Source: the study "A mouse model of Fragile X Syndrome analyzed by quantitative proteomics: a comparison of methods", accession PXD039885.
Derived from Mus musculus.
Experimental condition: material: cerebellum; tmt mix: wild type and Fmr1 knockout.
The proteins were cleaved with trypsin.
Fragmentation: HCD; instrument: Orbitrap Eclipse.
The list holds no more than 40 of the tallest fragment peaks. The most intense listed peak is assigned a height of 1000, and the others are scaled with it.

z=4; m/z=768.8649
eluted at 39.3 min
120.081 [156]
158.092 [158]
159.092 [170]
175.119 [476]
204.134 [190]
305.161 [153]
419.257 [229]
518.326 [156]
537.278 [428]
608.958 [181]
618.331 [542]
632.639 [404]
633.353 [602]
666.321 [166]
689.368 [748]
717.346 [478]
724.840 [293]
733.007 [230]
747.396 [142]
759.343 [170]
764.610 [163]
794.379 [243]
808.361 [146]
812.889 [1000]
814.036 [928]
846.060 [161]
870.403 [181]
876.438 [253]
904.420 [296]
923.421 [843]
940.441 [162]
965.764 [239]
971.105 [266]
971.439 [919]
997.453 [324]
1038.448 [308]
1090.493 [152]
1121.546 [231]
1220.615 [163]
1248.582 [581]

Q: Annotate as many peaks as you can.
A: 812.889 (y13²⁺); 814.036 (y19³⁺); 923.421 (y7); 633.353 (b3); 1248.582 (y10); 717.346 (b15³⁺); 175.119 (y1); 537.278 (y4); 632.639 (y15³⁺); 997.453 (y16-NH3²⁺); 1038.448 (y8); 904.420 (b12-NH3²⁺); 724.840 (b9²⁺); 876.438 (b5); 794.379 (y6); 733.007 (y17³⁺); 419.257 (b1); 608.958 (b12³⁺); 870.403 (y14²⁺); 159.092 (immonium W); 666.321 (y5); 764.610 (prec-NH3⁴⁺); 846.060 (b18³⁺); 158.092 (y1-NH3); 120.081 (immonium F); 518.326 (b2); 305.161 (y2-NH3); 1090.493 (y17-NH3²⁺); 747.396 (b4)

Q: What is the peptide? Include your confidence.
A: (tmtpro)-NVDNEWDRDYGRPLDEQESQFR (99%)

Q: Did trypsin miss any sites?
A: The missed-cleavage count is 1, with no cut after R8.

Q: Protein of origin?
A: YLP motif-containing protein 1 (Ylpm1, D3YWX2), residues 1298 to 1319.

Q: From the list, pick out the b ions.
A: b1, b2, b3, b4, b5, b9, b12, b15 and b18.

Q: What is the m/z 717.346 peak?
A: The ion at m/z 717.346 is b15³⁺, corresponding to the first 15 residues (NVDNEWDRDYGRPLD), charge 3+.